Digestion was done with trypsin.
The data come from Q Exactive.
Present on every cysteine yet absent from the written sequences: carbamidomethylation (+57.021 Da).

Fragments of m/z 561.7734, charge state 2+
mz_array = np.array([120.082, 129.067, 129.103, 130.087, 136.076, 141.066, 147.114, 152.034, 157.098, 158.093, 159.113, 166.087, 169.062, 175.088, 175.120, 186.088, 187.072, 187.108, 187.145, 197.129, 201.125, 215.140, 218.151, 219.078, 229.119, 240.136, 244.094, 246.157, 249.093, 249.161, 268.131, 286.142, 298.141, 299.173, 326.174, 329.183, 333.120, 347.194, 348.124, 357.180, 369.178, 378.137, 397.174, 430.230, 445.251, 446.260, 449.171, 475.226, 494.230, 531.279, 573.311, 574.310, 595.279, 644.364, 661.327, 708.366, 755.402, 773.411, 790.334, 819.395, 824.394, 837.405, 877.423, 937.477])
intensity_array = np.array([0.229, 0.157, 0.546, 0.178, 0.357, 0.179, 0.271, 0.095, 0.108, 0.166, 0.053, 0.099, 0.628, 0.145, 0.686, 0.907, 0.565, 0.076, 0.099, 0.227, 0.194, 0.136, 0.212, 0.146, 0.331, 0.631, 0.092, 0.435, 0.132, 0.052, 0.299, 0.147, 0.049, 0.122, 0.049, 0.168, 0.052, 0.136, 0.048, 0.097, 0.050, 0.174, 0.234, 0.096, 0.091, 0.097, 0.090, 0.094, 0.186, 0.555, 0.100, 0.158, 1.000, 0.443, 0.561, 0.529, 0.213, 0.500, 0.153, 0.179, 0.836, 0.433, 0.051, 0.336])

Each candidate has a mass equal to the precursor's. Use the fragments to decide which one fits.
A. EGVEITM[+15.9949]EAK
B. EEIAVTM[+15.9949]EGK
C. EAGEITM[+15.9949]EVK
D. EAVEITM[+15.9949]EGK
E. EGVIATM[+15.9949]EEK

It's A: EGVEITM[+15.9949]EAK.

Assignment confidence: very high, 99%
Fragment matches:
- 595.279: y5+
- 169.062: b2-H2O+
- 187.072: b2+
- 531.279: y5-CH4SO+
- 129.103: y1-H2O+
- 708.366: y6+
- 773.411: y7-CH4SO+
- 644.364: y6-CH4SO+
- 837.405: y7+
- 268.131: b3-H2O+
- 147.114: y1+
- 397.174: b4-H2O+
- 218.151: y2+
- 201.125: y2-NH3+
- 494.230: y4+
- 819.395: y7-H2O+
- 130.087: y1-NH3+
- 378.137: internal TM[+15.9949]E
- 329.183: y3-H2O+
- 286.142: b3+
- 347.194: y3+
- 430.230: y4-CH4SO+
- 449.171: internal TM[+15.9949]EA
- 298.141: y5++
- 348.124: internal M[+15.9949]EA